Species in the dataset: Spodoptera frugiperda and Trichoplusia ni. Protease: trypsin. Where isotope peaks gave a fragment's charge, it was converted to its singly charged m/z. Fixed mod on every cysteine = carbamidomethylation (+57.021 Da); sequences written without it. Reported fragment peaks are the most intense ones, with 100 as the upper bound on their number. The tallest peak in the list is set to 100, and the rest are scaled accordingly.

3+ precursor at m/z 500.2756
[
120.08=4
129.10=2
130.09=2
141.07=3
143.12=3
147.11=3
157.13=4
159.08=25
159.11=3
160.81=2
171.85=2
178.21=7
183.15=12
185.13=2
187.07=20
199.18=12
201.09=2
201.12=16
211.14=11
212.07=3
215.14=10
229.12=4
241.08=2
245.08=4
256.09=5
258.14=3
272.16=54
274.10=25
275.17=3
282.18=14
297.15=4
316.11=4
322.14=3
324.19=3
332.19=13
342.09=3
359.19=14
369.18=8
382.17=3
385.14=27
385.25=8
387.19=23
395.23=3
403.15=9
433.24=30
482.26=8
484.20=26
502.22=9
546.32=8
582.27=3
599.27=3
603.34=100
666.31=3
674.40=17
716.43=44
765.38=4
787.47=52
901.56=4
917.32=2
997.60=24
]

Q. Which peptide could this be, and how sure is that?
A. DAESVPLALGLTGQK
ID confidence: 99%

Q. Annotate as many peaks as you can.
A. 147.11 y1, 275.17 y2, 332.19 y3, 433.24 y4, 546.32 y5, 603.34 y6, 716.43 y7, 787.47 y8, 997.60 y10, 187.07 b2, 316.11 b3, 403.15 b4, 502.22 b5, 599.27 b6, 129.10 y1-H2O, 130.09 y1-NH3, 258.14 y2-NH3, 385.14 b4-H2O, 484.20 b5-H2O, 765.38 b8-H2O, 159.08 a2, 157.13 int. LA-CO, 183.15 int. PL-CO, 185.13 int. LA, 211.14 int. PL, 215.14 int. LT, 272.16 int. GLT, 282.18 int. PLA, 385.25 int. LGLT, 387.19 int. AESV

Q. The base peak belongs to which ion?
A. Ion: y6. m/z: 603.34. Corresponds to the last 6 residues (GLTGQK), charge 1+.

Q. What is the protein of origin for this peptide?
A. RNA-binding protein 39 (LOC126910824, A0A2H1WHL4, Spodoptera frugiperda), residues 272 to 286; the same sequence is also encoded elsewhere (other genes: 2).

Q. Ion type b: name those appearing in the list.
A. b2, b3, b4, b5 and b6.

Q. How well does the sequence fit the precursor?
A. The deviation from the calculated m/z of 500.2752 is +0.7 ppm.